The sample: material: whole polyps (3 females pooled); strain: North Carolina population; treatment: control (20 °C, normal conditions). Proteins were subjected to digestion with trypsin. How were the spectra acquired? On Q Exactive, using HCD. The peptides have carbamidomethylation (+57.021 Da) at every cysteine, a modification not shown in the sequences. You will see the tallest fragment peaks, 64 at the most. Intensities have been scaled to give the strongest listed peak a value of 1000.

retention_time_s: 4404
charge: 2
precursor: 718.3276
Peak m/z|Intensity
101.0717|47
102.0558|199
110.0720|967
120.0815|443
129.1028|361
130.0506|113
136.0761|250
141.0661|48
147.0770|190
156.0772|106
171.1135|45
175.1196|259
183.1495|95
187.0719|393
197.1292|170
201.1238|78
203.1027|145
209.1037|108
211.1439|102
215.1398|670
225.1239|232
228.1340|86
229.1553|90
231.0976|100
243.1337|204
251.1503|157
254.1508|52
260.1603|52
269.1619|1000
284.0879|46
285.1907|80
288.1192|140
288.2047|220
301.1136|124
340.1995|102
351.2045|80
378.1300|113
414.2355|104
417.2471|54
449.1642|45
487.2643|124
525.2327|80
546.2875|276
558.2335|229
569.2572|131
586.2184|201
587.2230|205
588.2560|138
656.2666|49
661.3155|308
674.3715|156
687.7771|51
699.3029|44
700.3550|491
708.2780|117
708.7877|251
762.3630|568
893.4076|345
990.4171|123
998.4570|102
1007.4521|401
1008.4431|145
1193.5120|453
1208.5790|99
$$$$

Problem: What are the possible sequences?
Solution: ELGENMTDEELR
Probability correct: 99%

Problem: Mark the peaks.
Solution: a_1 (102.0558), y_1 (175.1196), a_2 (215.1398), b_2-H2O (225.1239), b_2 (243.1337), y_2 (288.2047), internal-GEN (301.1136), y_3 (417.2471), b_5-H2O (525.2327), y_4 (546.2875), y_10-H2O²⁺ (588.2560), b_6-H2O (656.2666), y_5 (661.3155), y_6 (762.3630), y_7 (893.4076), y_8-NH3 (990.4171), y_8 (1007.4521), y_10 (1193.5120)

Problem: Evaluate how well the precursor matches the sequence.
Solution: The theoretical value, m/z 718.3221, yields a relative error of +7.6 ppm.

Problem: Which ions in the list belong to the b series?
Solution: b2.

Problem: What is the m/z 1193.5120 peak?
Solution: For m/z 1193.5120, the assignment is y_10: the last 10 residues (GENMTDEELR), charge 1+.

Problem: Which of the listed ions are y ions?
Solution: y1, y2, y3, y4, y5, y6, y7, y8 and y10.